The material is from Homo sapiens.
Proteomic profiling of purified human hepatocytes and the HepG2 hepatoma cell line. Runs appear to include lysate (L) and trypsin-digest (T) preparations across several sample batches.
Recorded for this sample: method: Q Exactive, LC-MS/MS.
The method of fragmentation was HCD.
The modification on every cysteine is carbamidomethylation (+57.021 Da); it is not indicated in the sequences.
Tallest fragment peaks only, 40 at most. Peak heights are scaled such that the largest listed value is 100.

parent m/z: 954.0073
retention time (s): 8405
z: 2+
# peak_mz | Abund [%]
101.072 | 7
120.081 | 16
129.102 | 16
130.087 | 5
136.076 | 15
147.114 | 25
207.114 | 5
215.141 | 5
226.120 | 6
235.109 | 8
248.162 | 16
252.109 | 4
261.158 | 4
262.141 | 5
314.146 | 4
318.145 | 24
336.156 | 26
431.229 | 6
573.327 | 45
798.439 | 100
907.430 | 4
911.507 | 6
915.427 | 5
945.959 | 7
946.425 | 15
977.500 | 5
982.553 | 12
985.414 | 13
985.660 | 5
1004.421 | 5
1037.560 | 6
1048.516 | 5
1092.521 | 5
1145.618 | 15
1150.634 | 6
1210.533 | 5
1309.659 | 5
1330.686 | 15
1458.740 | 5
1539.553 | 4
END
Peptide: AYTIQGQYAIPQPDLTK (almost certain, 99%)
PTMs: none | Precursor mass error: +8.6 ppm | Share of listed intensity explained: 77% | Backbone bonds with an ion: 11 of 16 | Precursor neutral mass: 1906.000 Da | Residues the ladder does not order: A1-Y2, G6-Q7, P11-Q12, P13-L15
Peak assignments: 147.114 = y1, 248.162 = y2, 573.327 = y5, 798.439 = y7, 911.507 = y8, 982.553 = y9, 1145.618 = y10, 1330.686 = y12, 1458.740 = y13, 235.109 = b2, 336.156 = b3, 129.102 = y1-H2O, 130.087 = y1-NH3, 318.145 = b3-H2O, 431.229 = b4-H2O, 907.430 = b8-H2O, 1092.521 = b10-NH3, 207.114 = a2, 215.141 = TI internal, 226.120 = PQ internal, 314.146 = QGQ internal, 101.072 = immonium Q, 136.076 = immonium Y